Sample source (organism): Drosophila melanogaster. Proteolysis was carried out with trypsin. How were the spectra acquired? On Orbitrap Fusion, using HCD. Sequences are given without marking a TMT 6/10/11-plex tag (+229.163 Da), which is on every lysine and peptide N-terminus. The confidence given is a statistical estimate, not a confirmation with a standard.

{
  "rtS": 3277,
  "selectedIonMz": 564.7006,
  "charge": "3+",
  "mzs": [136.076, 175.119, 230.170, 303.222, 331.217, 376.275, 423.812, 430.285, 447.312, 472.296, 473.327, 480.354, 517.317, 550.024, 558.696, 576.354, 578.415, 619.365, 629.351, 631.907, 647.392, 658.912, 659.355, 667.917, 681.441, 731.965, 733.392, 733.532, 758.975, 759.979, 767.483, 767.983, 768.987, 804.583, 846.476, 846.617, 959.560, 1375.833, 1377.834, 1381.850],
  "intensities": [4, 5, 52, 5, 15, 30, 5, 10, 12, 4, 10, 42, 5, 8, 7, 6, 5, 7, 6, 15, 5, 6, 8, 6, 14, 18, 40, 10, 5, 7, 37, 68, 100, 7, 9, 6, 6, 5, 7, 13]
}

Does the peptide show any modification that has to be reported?
Modifications to report: none.

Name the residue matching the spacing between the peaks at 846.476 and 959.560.
Gap: 113.084 | Match: leucine or isoleucine (L/I) | Residue mass: 113.084

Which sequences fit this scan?
TVSTDIIKK - confident

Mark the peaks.
230.170,tag ion
480.354,y4++
733.392,b5
376.275,y1
331.217,b1
631.907,y7++
681.441,y8++
430.285,b2
733.532,y2
846.476,b6
558.696,precursor-H2O+++
658.912,b8++
959.560,b7
846.617,y3
303.222,a1
517.317,b3
423.812,y3++

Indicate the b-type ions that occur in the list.
b1, b2, b3, b5, b6, b7 and b8.

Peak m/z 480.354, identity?
The ion at m/z 480.354 is y4++, corresponding to the last 4 residues (IIKK), charge 2+.

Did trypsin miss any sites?
Cleavage did not occur after K8; the total is 1.

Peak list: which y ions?
y1, y2, y3, y4, y7 and y8.